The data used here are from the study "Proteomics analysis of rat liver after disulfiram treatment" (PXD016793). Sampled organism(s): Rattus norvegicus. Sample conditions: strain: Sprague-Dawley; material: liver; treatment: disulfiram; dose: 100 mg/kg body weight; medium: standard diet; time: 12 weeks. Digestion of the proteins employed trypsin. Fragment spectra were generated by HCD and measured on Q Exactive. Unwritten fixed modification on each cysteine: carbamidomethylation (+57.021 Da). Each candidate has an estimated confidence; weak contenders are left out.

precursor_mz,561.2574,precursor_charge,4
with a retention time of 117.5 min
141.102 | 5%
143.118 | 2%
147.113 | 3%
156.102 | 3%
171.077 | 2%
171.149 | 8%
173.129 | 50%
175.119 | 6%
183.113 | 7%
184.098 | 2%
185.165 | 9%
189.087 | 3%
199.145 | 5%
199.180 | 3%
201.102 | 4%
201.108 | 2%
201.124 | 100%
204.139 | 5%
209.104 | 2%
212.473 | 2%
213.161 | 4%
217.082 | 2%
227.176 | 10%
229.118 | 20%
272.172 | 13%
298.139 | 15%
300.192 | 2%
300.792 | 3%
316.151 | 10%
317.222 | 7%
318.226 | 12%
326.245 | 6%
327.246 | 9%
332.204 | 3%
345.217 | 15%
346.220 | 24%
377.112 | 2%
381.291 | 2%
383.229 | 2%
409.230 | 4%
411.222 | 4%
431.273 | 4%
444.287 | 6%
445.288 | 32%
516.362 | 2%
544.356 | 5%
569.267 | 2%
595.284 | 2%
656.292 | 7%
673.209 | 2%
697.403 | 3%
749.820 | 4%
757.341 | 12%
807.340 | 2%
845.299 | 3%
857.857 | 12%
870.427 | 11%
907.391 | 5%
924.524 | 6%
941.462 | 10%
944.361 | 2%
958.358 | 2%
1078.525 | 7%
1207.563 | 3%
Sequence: DLSLVTDCMEHALTSCHPR
Match probability: 99%
Not ruled out: none
Elemental formula: C91H148N28O32S3
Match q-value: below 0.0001
Order not shown by the fragments: D1-L2, C8-M9
Ions assigned: 171.08 internal-TS-H2O | 175.12 y1 | 185.17 internal-LV-CO | 189.09 internal-TS | 201.12 a2 | 209.10 internal-HA | 213.16 internal-LV | 217.08 internal-TD | 229.12 b2 | 272.17 y2 | 298.14 b3-H2O | 300.19 internal-SLV | 316.15 b3 | 377.11 internal-TDC | 409.23 y3 | 411.22 b4-H2O | 569.27 y4 | 595.28 y10-H2O^2 | 656.29 y5 | 749.82 y12^2 | 757.34 y6 | 807.34 y13^2 | 857.86 y14^2 | 870.43 y7 | 907.39 y15^2 | 941.46 y8 | 1078.53 y9 | 1207.56 y10